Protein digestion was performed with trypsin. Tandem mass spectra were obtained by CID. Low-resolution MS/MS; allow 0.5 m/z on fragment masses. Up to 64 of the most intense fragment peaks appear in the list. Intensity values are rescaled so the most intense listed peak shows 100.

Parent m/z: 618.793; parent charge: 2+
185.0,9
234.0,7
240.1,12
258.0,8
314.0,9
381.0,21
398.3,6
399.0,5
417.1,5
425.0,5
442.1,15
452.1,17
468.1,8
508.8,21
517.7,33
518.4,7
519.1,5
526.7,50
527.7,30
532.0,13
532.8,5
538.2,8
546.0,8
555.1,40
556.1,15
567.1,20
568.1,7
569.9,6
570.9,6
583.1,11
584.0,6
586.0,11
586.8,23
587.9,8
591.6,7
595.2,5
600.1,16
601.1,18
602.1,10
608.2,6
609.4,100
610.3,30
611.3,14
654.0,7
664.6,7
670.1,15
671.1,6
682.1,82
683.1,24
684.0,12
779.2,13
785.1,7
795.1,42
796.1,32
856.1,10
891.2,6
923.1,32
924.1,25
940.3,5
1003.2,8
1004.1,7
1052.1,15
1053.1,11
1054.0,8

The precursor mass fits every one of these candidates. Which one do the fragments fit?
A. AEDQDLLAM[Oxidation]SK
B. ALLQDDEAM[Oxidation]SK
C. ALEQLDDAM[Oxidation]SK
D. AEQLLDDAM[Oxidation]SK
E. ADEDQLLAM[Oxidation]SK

Chosen: C (ALEQLDDAM[Oxidation]SK).

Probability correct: 99%
Fragment assignments: 185.0: b2; 234.0: y2; 314.0: b3; 381.0: y3; 398.3: y7++; 425.0: b4-NH3; 442.1: b4; 452.1: y4; 517.7: y9-H2O++; 526.7: y9++; 538.2: b5-NH3; 555.1: b5; 556.1: b5 M+1; 567.1: y5; 568.1: y5 M+1; 583.1: y10++; 609.4: p-H2O++; 670.1: b6; 671.1: b6 M+1; 682.1: y6; 683.1: y6 M+1; 785.1: b7; 795.1: y7; 856.1: b8; 923.1: y8; 1003.2: b9; 1052.1: y9; 1053.1: y9 M+1